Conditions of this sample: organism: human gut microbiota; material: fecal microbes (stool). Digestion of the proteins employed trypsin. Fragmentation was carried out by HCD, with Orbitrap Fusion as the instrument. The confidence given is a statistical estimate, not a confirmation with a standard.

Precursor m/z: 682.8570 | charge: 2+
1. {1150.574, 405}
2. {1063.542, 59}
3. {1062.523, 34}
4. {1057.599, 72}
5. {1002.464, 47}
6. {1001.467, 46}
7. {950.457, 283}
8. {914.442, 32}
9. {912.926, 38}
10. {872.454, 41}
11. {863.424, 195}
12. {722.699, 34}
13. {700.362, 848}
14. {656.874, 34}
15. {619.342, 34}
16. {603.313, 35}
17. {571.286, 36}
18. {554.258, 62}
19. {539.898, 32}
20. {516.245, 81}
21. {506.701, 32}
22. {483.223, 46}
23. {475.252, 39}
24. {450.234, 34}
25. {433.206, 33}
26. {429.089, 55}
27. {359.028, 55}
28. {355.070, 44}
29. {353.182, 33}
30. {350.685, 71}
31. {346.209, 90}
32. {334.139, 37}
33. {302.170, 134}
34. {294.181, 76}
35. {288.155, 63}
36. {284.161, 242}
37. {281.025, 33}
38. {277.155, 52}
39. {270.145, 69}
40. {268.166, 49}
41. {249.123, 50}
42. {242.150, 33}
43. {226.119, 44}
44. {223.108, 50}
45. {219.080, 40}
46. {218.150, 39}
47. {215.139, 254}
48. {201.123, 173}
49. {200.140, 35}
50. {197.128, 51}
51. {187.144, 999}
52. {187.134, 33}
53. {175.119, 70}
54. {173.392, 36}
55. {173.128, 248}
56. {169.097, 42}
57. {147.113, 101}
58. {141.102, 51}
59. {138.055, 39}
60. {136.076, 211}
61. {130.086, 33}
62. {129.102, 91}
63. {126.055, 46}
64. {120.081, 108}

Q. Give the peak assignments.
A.
187.144	a2
700.362	y8
1150.574	y12
950.457	y10
215.139	b2
284.161	b3-H2O
136.076	immonium Y
863.424	y9
201.123	y2-NH3
302.170	b3
147.113	y1
129.102	y1-H2O
346.209	y4
350.685	y8 2+
270.145	SLS-H2O internal
288.155	SLS internal
1063.542	y11
197.128	b2-H2O
483.223	PGAEGA internal
226.119	PGA internal
872.454	b9-H2O
475.252	y5
218.150	y2
200.140	y2-H2O
603.313	y7
130.086	y1-NH3

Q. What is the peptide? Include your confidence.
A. TISLSYPGAEGAAK [confident, 99%]

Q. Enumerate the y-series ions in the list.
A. y1, y2, y4, y5, y7, y8, y9, y10, y11 and y12.